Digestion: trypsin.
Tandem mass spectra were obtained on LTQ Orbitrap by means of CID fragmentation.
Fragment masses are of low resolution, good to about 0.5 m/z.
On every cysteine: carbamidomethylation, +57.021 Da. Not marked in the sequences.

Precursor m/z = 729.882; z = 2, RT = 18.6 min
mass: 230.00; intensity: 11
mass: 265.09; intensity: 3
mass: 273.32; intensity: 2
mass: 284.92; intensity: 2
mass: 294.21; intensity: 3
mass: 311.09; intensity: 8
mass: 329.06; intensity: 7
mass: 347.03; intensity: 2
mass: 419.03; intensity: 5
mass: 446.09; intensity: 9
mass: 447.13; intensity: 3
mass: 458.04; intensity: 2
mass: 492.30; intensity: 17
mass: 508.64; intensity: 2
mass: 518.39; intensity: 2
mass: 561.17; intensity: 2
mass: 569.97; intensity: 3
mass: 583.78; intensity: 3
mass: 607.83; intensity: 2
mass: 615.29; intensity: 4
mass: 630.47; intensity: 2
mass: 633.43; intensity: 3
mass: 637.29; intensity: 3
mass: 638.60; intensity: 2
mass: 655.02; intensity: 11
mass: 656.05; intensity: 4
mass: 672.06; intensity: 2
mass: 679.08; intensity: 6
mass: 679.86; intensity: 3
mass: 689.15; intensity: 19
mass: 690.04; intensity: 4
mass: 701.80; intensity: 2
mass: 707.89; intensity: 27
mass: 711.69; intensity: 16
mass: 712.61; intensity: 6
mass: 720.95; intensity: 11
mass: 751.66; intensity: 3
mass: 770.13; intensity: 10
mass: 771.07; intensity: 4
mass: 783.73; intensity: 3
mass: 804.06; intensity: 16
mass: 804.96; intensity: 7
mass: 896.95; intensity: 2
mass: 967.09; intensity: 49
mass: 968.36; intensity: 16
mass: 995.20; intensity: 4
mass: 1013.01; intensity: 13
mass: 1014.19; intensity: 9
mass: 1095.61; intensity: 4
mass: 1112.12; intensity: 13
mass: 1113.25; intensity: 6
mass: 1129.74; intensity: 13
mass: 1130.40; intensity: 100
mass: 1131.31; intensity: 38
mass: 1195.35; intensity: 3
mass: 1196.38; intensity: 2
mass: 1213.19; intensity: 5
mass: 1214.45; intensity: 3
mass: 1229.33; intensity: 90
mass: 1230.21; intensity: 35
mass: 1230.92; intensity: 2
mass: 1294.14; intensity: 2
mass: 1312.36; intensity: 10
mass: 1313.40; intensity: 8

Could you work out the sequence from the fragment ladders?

Precursor (2+) at m/z 729.882: neutral mass 1457.749 Da.

y ladder as read from the C-terminus, with water plus a proton (19.018) as the base:
y? 347.03: +328.01 = an unassigned stretch
y? 446.09: +99.06 = V
y? 561.17: +115.08 = D
y? 689.15: +127.98 = K/Q
y? 804.06: +114.91 = D
y? 967.09: +163.03 = Y
y? 1130.40: +163.31 = Y
y? 1229.33: +98.93 = V
MH+ - last y ion: 229.43 = perhaps D + N, or K/Q + T (order unknown)

b-ion series, N-terminus onward, starting at 1.007 (a proton):
b2 230.00: +228.99 = perhaps D + N, or K/Q + T (order unknown)
b4 492.30: +262.30 = perhaps D + F, or D + M(+15.99), or M + M, or V + Y (order unknown)
b5 655.02: +162.72 = Y
b6 770.13: +115.11 = D
b8 1013.01: +242.88 = perhaps D + K/Q, or E + N, or G + W, or R + S (order unknown)
b9 1112.12: +99.11 = V
b10 1213.19: +101.07 = T
b11 1312.36: +99.17 = V
From the last b ion to the whole peptide (MH+, less water): 128.39 = K/Q

So far the sequence reads [gap 228.99]VYYD(K/Q)DVTV(K/Q), with masses in place of the unread parts.

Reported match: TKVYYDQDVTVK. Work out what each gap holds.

The gap of 228.99 is TK, calculated 229.143.
Its calculated mass is 1457.740 Da, and the precursor gives 1457.749.

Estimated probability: 99%
Peak identities:
230.00: b2
311.09: b3-H2O
347.03: y3
446.09: y4
447.13: y4 isotope
492.30: b4
561.17: y5
615.29: y10^2+
637.29: b5-H2O
655.02: b5
656.05: b5 isotope
672.06: y6-NH3
679.08: y11^2+
689.15: y6
690.04: y6 isotope
720.95: precursor-H2O^2+
770.13: b6
771.07: b6 isotope
804.06: y7
804.96: y7 isotope
967.09: y8
995.20: b8-H2O
1013.01: b8
1014.19: b8 isotope
1112.12: b9
1130.40: y9
1131.31: y9 isotope
1195.35: b10-H2O
1213.19: b10
1229.33: y10
1230.21: y10 isotope
1312.36: b11
1313.40: b11 isotope